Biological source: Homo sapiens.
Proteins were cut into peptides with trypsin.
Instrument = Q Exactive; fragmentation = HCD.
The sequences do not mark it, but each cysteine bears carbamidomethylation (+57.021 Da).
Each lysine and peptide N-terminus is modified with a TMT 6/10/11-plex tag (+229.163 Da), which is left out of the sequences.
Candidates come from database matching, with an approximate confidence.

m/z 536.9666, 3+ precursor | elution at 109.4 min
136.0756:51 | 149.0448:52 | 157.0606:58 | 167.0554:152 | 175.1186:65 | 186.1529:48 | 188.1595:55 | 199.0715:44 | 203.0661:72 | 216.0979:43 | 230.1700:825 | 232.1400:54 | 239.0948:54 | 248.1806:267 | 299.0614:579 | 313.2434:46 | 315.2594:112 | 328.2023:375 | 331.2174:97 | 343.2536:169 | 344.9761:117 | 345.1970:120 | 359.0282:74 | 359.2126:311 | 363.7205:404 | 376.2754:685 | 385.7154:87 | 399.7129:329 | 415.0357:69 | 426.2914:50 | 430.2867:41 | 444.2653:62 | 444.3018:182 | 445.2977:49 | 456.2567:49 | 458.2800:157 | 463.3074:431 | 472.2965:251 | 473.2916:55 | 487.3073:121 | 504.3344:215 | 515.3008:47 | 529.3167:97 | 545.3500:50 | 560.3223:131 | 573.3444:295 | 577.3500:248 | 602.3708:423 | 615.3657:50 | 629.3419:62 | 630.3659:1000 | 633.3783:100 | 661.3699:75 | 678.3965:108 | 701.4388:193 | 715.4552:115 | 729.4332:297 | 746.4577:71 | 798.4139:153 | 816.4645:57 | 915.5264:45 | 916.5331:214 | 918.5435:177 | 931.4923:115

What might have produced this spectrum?
ITEGVSDTNSK
Reliability: 99%
Alternative assignments: none close

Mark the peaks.
630.3659 -> b4; 230.1700 -> cleaved tag; 376.2754 -> y1; 463.3074 -> y2; 602.3708 -> a4; 729.4332 -> b5; 573.3444 -> b3; 577.3500 -> y3; 701.4388 -> a5; 444.3018 -> b2; 343.2536 -> b1; 560.3223 -> y3-17; 931.4923 -> b7; 315.2594 -> a1; 678.3965 -> y4; 661.3699 -> y4-17; 816.4645 -> b6; 426.2914 -> b2-18; 545.3500 -> a3; 445.2977 -> y2-18

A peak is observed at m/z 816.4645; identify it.
The peak at m/z 816.4645 is b6: the first 6 residues (ITEGVS), charge 1+.

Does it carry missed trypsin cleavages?
There are none.